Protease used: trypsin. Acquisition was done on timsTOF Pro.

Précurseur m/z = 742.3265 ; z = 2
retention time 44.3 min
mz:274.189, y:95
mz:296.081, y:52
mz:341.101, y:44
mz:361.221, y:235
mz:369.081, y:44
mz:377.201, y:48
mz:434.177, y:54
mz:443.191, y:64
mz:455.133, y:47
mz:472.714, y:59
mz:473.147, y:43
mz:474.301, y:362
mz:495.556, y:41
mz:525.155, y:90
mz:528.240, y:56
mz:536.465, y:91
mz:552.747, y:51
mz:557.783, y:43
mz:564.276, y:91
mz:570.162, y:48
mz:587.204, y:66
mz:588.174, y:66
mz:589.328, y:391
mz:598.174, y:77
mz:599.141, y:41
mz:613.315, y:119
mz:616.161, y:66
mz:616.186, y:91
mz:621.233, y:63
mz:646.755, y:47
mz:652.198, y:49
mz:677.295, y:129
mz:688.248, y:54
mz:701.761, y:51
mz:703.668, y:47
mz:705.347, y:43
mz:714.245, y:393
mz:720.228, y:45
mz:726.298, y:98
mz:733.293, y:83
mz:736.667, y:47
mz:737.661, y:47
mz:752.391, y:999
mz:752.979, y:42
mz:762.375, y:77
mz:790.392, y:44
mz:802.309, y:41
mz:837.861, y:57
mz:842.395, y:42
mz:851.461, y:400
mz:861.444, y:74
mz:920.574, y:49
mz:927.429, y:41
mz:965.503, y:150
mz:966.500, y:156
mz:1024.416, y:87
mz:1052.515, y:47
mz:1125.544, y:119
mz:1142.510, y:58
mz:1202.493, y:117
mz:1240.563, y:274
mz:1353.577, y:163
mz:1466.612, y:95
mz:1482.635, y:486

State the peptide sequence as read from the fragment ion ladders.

Precursor record: m/z 742.3265 | charge 2+ | neutral mass 1482.638 Da.

y series, reading in from the C-terminus, initial value water plus a proton (19.018):
y2 274.189: +255.171 = a gap, perhaps R + V
y3 361.221: +87.032 = S
y4 474.301: +113.080 = L/I
y5 589.328: +115.027 = D
y6 752.391: +163.063 = Y
y7 851.461: +99.070 = V
y8 965.503: +114.042 = N
y9 1125.544: +160.041 = C(+57.02)
y10 1240.563: +115.019 = D
Last y -> MH+ (whole peptide): 243.08 = a gap, perhaps D + Q, or E + N, or G + W

From these steps alone: (243.08 Da)DC[Carbamidomethyl]NVYDLS(255.171 Da). Mass does not tell L from I, so L stands for either.

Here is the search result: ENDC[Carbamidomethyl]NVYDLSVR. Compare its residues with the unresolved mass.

- EN: calculated 243.086, observed 243.08
- VR: calculated 255.170, observed 255.171
Whole peptide: calculated 1482.641 Da, measured 1482.638.

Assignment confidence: confident
Peak identities:
* 274.189 = y(2)+
* 361.221 = y(3)+
* 474.301 = y(4)+
* 589.328 = y(5)+
* 616.161 = b(5)-NH3+
* 714.245 = b(6)-H2O+
* 752.391 = y(6)+
* 851.461 = y(7)+
* 965.503 = y(8)+
* 966.500 = y(8)+ isotope
* 1125.544 = y(9)+
* 1240.563 = y(10)+